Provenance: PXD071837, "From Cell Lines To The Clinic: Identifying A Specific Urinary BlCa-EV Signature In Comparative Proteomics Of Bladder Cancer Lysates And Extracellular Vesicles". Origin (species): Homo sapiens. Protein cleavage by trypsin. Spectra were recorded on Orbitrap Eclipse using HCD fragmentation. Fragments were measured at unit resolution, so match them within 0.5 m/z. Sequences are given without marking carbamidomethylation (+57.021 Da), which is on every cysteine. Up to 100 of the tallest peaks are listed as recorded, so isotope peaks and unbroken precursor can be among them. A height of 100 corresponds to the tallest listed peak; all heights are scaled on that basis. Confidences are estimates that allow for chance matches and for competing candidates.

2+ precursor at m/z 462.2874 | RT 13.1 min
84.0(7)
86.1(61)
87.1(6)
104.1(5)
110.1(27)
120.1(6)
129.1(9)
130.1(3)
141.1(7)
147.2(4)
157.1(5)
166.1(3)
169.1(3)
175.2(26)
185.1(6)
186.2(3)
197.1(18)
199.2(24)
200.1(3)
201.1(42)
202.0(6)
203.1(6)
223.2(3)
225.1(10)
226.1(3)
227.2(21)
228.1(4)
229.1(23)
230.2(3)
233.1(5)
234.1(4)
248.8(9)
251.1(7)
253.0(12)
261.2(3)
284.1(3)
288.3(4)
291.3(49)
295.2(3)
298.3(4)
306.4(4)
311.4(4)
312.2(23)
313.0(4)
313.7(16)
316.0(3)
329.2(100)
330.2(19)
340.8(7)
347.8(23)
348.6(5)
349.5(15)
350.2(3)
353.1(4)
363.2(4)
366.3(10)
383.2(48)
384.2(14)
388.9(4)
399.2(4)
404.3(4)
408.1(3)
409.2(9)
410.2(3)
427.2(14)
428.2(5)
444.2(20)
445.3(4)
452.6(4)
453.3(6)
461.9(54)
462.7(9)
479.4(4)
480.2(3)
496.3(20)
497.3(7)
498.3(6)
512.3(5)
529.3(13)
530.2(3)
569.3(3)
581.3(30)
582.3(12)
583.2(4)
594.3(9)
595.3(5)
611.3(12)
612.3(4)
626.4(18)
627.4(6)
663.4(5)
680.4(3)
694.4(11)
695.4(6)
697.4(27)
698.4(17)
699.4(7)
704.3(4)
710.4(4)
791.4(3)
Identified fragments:
- 175.2: y1
- 329.2: y3
- 697.4: y7
- 349.5: y7++
- 227.2: b2
- 427.2: b4
- 157.1: y1-H2O
- 312.2: y3-NH3
- 199.2: a2
- 409.2: y4-NH3 or b4-H2O
- 428.2: b4 isotope
Rank 1: LISIAPGPR, probability 0.90
PTMs: none
Chemical formula: C42H74N12O11
Monoisotopic mass: 922.5600 Da
Precursor error: +0.3 ppm
Intensity explained: 23%
Bonds covered: 4 of 8
Source protein: CUB and sushi domain-containing protein 2 (CSMD2, Q7Z408)
Protein positions: 3-11
Organism: Homo sapiens
Precursor neutral mass: 922.560 Da